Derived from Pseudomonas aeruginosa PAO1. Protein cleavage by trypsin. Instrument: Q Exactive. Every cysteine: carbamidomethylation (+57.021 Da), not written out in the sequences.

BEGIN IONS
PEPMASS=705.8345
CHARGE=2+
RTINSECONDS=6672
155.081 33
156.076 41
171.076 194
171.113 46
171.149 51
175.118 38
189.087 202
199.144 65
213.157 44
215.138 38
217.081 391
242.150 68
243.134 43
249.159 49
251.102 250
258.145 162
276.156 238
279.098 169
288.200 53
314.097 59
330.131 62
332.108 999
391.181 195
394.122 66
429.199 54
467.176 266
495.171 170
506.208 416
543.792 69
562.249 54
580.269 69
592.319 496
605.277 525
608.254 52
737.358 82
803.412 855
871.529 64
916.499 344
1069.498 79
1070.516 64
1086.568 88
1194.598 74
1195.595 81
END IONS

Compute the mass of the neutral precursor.
It is 1409.654 Da, since (m/z − 1.00728) × 2 gives that value.

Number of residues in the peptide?
Residues: 12.

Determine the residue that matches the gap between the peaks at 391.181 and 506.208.
Here the gap is 115.027, a match for aspartate (D) with its residue mass of 115.027.

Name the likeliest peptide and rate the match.
TDDYLVVVDDEK, probability 99%

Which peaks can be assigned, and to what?
332.108 = b3; 803.412 = y7; 605.277 = y5; 506.208 = y4; 217.081 = b2; 916.499 = y8; 467.176 = a4; 251.102 = int. DY-CO; 276.156 = y2; 189.087 = a2; 391.181 = y3; 495.171 = b4; 279.098 = int. DY; 258.145 = y2-H2O; 1195.595 = y10 iso1; 1194.598 = y10; 394.122 = int. DDY; 199.144 = int. VV; 330.131 = int. VDD; 314.097 = b3-H2O; 429.199 = int. VVDD; 608.254 = b5; 171.149 = int. VV-CO; 213.157 = int. LV

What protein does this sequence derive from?
Uncharacterized isomerase PA2770 (PA2770, Q9I073), residues 143 to 154.

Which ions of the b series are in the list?
b2, b3, b4 and b5.